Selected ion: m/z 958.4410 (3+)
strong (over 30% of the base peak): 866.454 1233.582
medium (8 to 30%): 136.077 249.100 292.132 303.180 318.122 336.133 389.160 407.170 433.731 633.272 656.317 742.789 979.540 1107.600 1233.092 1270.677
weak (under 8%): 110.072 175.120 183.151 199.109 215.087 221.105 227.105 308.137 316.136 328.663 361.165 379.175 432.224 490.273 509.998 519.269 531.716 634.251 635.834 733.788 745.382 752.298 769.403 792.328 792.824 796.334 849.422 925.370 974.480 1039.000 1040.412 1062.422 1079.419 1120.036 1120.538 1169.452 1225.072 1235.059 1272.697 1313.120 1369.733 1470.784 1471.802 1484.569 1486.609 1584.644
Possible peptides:
  PHSAPEYEDETM[Oxidation]TVYQIPIHSEQR: 0.85
Molecular formula: C124H185N33O44S
Calculated mass: 2872.2974 Da
Explained intensity: 42%
Protein match: Zinc phosphodiesterase ELAC protein 2 (ELAC2, Q9BQ52)
Location: 167-190
Neutral mass: 2872.301 Da
Interpreted peaks: 110.072 immonium H; 136.077 immonium Y; 175.120 y1+; 199.109 int PE-CO; 227.105 int PE; 292.132 int YQ; 303.180 y2+; 328.663 y5++; 432.224 y3+; 433.731 y7++; 490.273 y8++; 635.834 y10++; 656.317 y5+; 769.403 y6+; 849.422 y7-NH3+; 866.454 y7+; 979.540 y8+; 1107.600 y9+; 1369.733 y11+; 1470.784 y12+

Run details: Sample: Homo sapiens. enzyme=trypsin. Tandem mass spectra were obtained by HCD.